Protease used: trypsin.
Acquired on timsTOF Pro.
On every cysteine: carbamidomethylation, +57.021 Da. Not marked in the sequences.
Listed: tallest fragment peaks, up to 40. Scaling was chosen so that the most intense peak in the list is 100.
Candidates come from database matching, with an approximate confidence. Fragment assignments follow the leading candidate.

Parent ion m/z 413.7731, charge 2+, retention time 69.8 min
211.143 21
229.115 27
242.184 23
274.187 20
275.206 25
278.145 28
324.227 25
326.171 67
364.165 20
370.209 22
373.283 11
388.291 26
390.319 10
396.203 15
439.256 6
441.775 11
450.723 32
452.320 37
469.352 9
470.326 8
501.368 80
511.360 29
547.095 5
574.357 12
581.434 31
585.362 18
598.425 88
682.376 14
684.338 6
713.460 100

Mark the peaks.
275.206 y2 | 388.291 y3 | 501.368 y4 | 598.425 y5 | 713.460 y6 | 229.115 b2 | 326.171 b3 | 439.256 b4 | 211.143 int PL | 242.184 int LK | 324.227 int PLL | 452.320 int PLLK

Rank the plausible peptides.
IDPLLKK (prob. 95%)

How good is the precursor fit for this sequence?
Compared with the calculated m/z (413.7735), the error amounts to -0.9 ppm.

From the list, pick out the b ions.
b2, b3 and b4.